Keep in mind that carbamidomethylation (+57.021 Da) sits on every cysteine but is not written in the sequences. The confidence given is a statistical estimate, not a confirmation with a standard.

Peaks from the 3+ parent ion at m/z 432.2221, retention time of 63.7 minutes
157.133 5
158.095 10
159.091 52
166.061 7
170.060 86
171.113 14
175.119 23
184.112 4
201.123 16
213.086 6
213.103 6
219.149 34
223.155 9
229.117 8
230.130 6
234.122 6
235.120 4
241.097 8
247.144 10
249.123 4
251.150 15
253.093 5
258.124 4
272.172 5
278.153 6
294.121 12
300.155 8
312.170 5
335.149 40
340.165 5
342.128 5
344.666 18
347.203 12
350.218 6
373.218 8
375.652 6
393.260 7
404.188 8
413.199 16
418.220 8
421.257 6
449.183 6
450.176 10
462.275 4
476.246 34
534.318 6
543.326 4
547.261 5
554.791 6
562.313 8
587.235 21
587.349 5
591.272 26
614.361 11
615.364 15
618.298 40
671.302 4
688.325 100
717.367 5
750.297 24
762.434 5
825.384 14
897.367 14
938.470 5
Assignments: 175.119 = y1 | 347.203 = y3 | 476.246 = y4 | 591.272 = y5 | 688.325 = y6 | 344.666 = y6(2+) | 825.384 = y7 | 413.199 = y7(2+) | 938.470 = y8 | 554.791 = y10(2+) | 258.124 = b2 | 158.095 = y1-17 | 671.302 = y6-17 | 404.188 = y7-18(2+) | 230.130 = a2 | 342.128 = int PDE | 350.218 = int VLH | 421.257 = int AVLH | 159.091 = imm W
Proposed sequence: WAVLHPDEATR [99%]
Mods: none; Theoretical neutral mass: 1293.6466 Da; Explained intensity: 40%; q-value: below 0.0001; Species: Ruegeria pomeroyi; Order not shown by the fragments: A9-T10

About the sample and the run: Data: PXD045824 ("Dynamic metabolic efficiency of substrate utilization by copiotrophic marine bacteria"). The study's record names Alteromonas macleodii and Ruegeria pomeroyi DSS-3. The sample: strain: DSS-3; material: cells; medium: glucose + acetate. Enzyme: trypsin. Acquisition was done on Orbitrap Fusion.